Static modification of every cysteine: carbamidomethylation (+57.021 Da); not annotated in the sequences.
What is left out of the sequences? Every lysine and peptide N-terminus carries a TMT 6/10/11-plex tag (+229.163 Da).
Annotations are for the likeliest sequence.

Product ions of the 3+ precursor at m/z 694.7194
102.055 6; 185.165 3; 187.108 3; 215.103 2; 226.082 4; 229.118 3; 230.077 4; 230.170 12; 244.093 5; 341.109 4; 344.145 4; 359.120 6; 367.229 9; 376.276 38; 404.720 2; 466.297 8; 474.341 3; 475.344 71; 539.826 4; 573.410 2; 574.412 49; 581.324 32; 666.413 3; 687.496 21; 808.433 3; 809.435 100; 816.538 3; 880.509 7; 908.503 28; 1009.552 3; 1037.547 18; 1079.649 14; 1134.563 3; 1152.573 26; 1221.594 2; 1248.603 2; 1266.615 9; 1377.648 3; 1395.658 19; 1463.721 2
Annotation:
- 809.435: b5
- 475.344: y2
- 574.412: y3
- 376.276: y1
- 581.324: b3
- 908.503: b6
- 1152.573: b8
- 687.496: y4
- 1395.658: b10
- 1037.547: b7
- 230.170: intact tag
- 367.229: b1
- 1266.615: b9
- 466.297: b2
- 880.509: a6
- 359.120: internal EDN
- 102.055: Imm-E
- 244.093: internal NE
- 341.109: internal EDN-H2O
- 230.077: internal DN
- 344.145: internal DID
- 226.082: internal NE-H2O
- 1134.563: b8-H2O
- 229.118: internal DI
- 1377.648: b10-H2O
- 187.108: internal VD-CO
- 816.538: y5
- 1009.552: a7
- 215.103: internal VD
- 1248.603: b9-H2O
Putative peptide: HVDIDVEDNELVVK (confidence 99%)
Molecular formula: C86[13C]8H154N20[15N]2O30
Precursor mass error: -2.2 ppm
Explained intensity: 93%
Backbone bonds with an ion: 12 of 13
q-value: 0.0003
Protein match: ATP-dependent Clp protease ATP-binding subunit ClpL (clpL, Q99R88)
Organism: Staphylococcus aureus
Observed mass: 2081.136 Da
Residues the ladder does not order: I4-D5

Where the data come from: The sample derives from Staphylococcus aureus. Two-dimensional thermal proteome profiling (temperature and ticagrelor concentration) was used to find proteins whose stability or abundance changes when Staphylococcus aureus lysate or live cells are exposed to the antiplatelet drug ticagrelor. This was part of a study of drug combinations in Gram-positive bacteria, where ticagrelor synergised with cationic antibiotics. Conditions of this sample: tmt mix: ticagrelor doses and temperatures (2D thermal proteome profiling). The proteins were cleaved with trypsin. The spectra were recorded on Q Exactive.